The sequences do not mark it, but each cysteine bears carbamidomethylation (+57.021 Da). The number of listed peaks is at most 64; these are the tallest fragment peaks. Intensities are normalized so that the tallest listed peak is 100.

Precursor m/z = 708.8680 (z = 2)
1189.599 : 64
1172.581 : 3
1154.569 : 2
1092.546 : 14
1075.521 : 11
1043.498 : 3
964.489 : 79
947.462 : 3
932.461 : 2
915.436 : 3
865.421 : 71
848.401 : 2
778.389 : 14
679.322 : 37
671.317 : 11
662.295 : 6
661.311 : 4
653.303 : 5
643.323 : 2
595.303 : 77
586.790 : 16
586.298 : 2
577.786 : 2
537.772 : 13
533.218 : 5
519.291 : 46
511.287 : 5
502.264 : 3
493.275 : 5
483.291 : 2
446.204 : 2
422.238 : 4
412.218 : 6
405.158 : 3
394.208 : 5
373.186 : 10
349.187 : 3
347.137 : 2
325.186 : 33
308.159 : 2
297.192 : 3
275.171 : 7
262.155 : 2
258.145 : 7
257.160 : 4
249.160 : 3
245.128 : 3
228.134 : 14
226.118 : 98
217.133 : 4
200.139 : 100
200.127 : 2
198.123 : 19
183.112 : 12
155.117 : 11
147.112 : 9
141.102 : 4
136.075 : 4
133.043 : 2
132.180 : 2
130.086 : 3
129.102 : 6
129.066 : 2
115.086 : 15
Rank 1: NIPQVSVCPFQK [firm, 99%]
Modified residues: only the fixed ones
Elemental formula: C63H101N17O18S
Precursor error: -1.2 ppm
Share of listed intensity explained: 90%
Cleavages seen: 10 of 11
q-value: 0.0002
Measured neutral mass: 1415.721 Da
Termini: one end was not made by the enzyme
Residues the ladder does not order: N1-I2
Identified fragments:
* 200.139 = a(2)
* 226.118 = internal-PQ
* 964.489 = y(8)
* 595.303 = y(10)(2+)
* 865.421 = y(7)
* 1189.599 = y(10)
* 519.291 = y(4)
* 679.322 = y(5)
* 325.186 = b(3)
* 198.123 = internal-PQ-CO
* 586.790 = y(10)-NH3(2+)
* 1092.546 = y(9)
* 778.389 = y(6)
* 228.134 = b(2)
* 537.772 = y(9)-H2O(2+)
* 1075.521 = y(9)-NH3
* 671.317 = internal-PQVSVC
* 373.186 = internal-PFQ
* 147.112 = y(1)
* 275.171 = y(2)
* 258.145 = y(2)-NH3
* 412.218 = internal-PQVS
* 662.295 = y(5)-NH3
* 129.102 = y(1)-H2O
* 533.218 = internal-CPFQ
* 511.287 = internal-PQVSV
* 217.133 = internal-PF-CO
* 257.160 = y(2)-H2O
* 422.238 = y(3)
* 130.086 = y(1)-NH3
* 405.158 = internal-CPF
* 947.462 = y(8)-NH3
* 297.192 = a(3)
* 502.264 = y(4)-NH3
* 245.128 = internal-PF
* 1172.581 = y(10)-NH3
* 347.137 = internal-SVC
* 586.298 = y(10)-H2O(2+)
* 308.159 = b(3)-NH3
* 446.204 = internal-VSVC
* 133.043 = imm. C(cam)
* 848.401 = y(7)-NH3

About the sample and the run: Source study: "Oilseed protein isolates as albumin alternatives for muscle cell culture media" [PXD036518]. Sample conditions: organism: Brassica napus; material: rapeseed protein isolate; extract: alkaline extraction, acid precipitation, soluble at pH 7.2, ultrafiltration 3 kDa. The digesting enzyme was trypsin. Fragmentation was carried out by HCD, with Orbitrap Exploris 480 as the instrument.